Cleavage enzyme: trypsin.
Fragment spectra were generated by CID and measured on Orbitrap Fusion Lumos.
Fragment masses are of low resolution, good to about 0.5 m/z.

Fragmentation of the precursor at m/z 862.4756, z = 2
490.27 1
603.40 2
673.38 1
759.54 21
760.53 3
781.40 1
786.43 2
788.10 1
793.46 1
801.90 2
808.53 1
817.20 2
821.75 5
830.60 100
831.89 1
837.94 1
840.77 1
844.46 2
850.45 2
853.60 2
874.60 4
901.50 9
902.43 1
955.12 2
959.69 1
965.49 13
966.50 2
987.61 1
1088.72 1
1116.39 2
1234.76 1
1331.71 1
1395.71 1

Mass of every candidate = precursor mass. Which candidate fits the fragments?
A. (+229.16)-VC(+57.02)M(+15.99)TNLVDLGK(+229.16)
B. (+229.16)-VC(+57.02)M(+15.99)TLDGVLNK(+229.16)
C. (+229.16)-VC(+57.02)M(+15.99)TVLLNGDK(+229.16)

Choice B, (+229.16)-VC(+57.02)M(+15.99)TLDGVLNK(+229.16). How many b and y ions does each candidate match? 4 for A, 10 for B and 3 for C.

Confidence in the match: near certain
Identified fragments: 603.40 [y3] | 759.54 [y5] | 874.60 [y6] | 850.45 [b5] | 965.49 [b6] | 760.53 [y5 isotope] | 966.50 [b6 isotope]